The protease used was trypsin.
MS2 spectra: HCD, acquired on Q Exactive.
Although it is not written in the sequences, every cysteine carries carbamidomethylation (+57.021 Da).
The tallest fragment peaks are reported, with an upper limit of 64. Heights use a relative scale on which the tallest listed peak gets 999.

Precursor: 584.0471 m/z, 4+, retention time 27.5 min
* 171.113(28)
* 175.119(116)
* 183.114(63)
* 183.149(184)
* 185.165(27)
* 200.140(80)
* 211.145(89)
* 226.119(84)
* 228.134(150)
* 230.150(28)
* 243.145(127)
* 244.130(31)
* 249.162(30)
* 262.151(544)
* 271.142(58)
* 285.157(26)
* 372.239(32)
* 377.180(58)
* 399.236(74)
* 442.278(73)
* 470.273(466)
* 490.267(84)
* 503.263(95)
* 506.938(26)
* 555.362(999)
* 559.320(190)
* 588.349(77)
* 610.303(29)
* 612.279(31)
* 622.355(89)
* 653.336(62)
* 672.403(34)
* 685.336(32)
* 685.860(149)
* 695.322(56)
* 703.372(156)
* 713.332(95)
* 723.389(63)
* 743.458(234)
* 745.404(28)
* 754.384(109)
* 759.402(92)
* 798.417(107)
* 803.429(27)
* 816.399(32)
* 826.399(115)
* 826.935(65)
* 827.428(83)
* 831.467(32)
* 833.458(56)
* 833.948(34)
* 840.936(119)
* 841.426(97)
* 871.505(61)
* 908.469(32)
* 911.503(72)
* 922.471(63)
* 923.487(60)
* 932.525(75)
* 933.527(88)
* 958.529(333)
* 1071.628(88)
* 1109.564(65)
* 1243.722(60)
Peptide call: YRYETLHADRVLYYIDSR
Confidence: near certain, 99%
Formula: C106H157N29O31; Calculated mass: 2332.1600 Da; Mass error: -0.3 ppm; Share of listed intensity explained: 29%; Neutral mass: 2332.159 Da
Annotated peaks: y1 175.119, y2 262.151, y3 377.180, y4 490.267, y5 653.336, y6 816.399, y11^2 685.860, y12^2 754.384, y12^3 503.263, b4 612.279, b5 713.332, b6 826.399, b12^2 759.402, b13^2 840.936, b14^2 922.471, b5-18 695.322, a5 685.336, a6 798.417